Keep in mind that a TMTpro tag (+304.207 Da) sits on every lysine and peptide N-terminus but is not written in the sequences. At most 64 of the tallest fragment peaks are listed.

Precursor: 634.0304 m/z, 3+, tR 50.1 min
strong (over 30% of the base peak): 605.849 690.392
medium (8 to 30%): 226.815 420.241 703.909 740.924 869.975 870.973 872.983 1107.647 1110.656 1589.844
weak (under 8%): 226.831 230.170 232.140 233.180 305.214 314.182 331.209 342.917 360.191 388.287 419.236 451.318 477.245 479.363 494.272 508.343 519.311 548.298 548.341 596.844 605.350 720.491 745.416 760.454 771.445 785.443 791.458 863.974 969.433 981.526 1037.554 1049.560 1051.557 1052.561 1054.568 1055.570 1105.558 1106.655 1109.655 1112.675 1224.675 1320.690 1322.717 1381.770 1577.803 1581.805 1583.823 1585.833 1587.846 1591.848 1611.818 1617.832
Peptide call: DVSGKDPVYVGR
Probability: 0.99
Other contenders: -
Modifications: only the fixed ones
Calculated monoisotopic mass: 1899.0711 Da
Error: -0.9 ppm
Intensity explained: 45%
Bonds covered: 7 of 11
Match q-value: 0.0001
Source protein: Aspartate-semialdehyde dehydrogenase (asd, Q6MQI2)
Residues: 277-288
Organism: Bdellovibrio bacteriovorus
Precursor neutral mass: 1899.069 Da
Order taken from the database: S3-K5, P7-V8, G11-R12
Ion assignments: y6 at 690.39, b6++ at 605.85, b1 at 420.24, y11++ at 740.92, b8++ at 703.91, b2 at 519.31, y4 at 494.27, internal-PVY at 360.19, b9++ at 785.44, b6-H2O++ at 596.84, y2 at 232.14, b5++ at 548.34, y3 at 331.21, y3-NH3 at 314.18, tag ion at 305.21, y10 at 1381.77, y4-NH3 at 477.25

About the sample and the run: Origin (species): Bdellovibrio bacteriovorus HD100. Cell pellets boiled in SDS/DTT, SP3 cleanup, trypsin digestion, TMTpro 18-plex labelling with pooled reference, high-pH reversed-phase prefractionation into 9 pools, nano-LC C18 DDA on Orbitrap with HCD. The sample: strain: HD100 and K-12 MG1655; material: cell pellet; genotype: wild type; medium: Ca/HEPES buffer. Digested with trypsin. Instrument for these spectra: Orbitrap Fusion Lumos.